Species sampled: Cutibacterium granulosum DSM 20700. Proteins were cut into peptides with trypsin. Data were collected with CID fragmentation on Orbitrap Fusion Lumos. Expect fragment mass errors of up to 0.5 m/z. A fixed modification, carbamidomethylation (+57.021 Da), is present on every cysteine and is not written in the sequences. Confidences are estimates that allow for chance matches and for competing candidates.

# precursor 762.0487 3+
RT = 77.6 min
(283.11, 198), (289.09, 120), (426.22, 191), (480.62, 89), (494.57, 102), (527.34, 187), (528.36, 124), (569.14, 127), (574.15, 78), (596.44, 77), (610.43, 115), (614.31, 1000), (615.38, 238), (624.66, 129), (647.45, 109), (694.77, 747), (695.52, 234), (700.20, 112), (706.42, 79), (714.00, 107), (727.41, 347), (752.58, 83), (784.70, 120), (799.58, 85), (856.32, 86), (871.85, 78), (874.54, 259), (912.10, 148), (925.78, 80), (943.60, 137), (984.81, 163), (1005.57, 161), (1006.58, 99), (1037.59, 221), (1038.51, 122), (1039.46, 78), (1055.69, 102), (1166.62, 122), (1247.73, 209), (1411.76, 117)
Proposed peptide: SN(+0.98)FREGLTVLEYFISTHGGR
Match probability: 80%
Identified fragments: {"289.09": "y(3)", "426.22": "y(4)", "527.34": "y(5)", "596.44": "y(6)-18", "614.31": "y(6)", "615.38": "y(6) isotope", "624.66": "b(11)(2+)", "694.77": "y(18)(3+)", "727.41": "y(7)", "874.54": "y(8)", "1005.57": "b(9)", "1006.58": "b(9) isotope", "1037.59": "y(9)", "1038.51": "y(9) isotope", "1055.69": "b(19)(2+)", "1166.62": "y(10)", "1247.73": "b(11)"}